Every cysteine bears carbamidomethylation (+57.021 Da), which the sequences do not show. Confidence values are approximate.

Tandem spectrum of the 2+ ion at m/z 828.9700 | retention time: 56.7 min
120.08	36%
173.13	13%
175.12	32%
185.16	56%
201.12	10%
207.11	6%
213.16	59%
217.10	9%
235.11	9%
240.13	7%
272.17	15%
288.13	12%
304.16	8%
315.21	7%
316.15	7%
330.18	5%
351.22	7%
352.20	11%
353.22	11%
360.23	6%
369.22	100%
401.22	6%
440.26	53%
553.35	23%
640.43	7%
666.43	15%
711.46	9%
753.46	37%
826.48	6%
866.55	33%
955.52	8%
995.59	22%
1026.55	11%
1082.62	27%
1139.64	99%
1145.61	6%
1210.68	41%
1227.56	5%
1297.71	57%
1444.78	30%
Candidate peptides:
- VLFSAGSELSLIAPPR (99%)
Mods: none | Calculated mass: 1655.9247 Da | Explained intensity: 87% | Backbone bonds with an ion: 14 of 15 | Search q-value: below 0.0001 | Measured neutral mass: 1655.925 Da | Order taken from the database: V1-L2
Peak annotations:
- 120.08: Imm-F
- 173.13: int(LS-28)
- 175.12: y1
- 185.16: a2
- 201.12: int(LS)
- 207.11: int(FS-28)
- 213.16: b2
- 217.10: int(FS-18)
- 235.11: int(FS)
- 272.17: y2
- 351.22: y3-18
- 352.20: y3-17
- 360.23: b3
- 369.22: y3
- 440.26: y4
- 553.35: y5
- 666.43: y6
- 753.46: y7
- 866.55: y8
- 995.59: y9
- 1082.62: y10
- 1139.64: y11
- 1210.68: y12
- 1297.71: y13
- 1444.78: y14

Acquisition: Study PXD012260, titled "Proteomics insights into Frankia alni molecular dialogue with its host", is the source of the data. The sample under study is from Frankia alni ACN14a. Recorded for this sample: strain: ACN14a. Enzyme: trypsin. Analysis was carried out on Q Exactive.